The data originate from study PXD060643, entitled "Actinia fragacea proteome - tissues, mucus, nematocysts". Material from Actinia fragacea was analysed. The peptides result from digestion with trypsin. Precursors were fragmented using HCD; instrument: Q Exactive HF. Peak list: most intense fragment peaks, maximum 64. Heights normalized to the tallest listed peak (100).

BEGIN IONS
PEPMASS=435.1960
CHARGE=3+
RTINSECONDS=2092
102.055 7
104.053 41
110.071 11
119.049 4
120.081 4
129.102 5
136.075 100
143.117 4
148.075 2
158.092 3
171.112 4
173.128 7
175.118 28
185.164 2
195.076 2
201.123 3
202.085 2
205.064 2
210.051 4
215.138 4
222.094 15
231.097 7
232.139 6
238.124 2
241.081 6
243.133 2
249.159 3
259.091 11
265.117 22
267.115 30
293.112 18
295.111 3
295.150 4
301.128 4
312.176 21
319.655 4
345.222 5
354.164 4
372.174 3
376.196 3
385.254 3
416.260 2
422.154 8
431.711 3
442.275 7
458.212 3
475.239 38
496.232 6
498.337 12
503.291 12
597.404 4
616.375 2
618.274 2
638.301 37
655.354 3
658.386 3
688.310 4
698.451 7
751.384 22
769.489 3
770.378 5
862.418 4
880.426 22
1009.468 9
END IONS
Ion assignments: 175.118 [y1+ +R], 312.176 [y2+ +H], 475.239 [y3+ +Y], 238.124 [y3++], 638.301 [y4+ +Y], 319.655 [y4++], 751.384 [y5+ +L], 376.196 [y5++], 880.426 [y6+ +E], 1009.468 [y7+ +E], 295.111 [b2+ +MY], 158.092 [y1-NH3+], 295.150 [y2-NH3+], 458.212 [y3-NH3+], 862.418 [y6-H2O+], 431.711 [y6-H2O++], 496.232 [y7-H2O++], 267.115 [a2+], 215.138 [EL-CO internal], 231.097 [EE-CO internal], 241.081 [EE-H2O internal], 243.133 [EL internal], 259.091 [EE internal], 265.117 [YE-CO internal], 293.112 [YE internal], 301.128 [YH internal], 354.164 [EEL-H2O internal], 372.174 [EEL internal], 422.154 [YEE internal], 102.055 [imm. E], 104.053 [imm. M], 110.071 [imm. H], 136.075 [imm. Y]
Matches:
1) MYEELYYHR, probability 99%
Chemical formula: C60H82N14O17S | Calculated mass: 1302.5703 Da | Explained intensity: 77% | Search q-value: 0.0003 | Neutral mass: 1302.566 Da | Residues whose order the peaks leave open: M1-Y2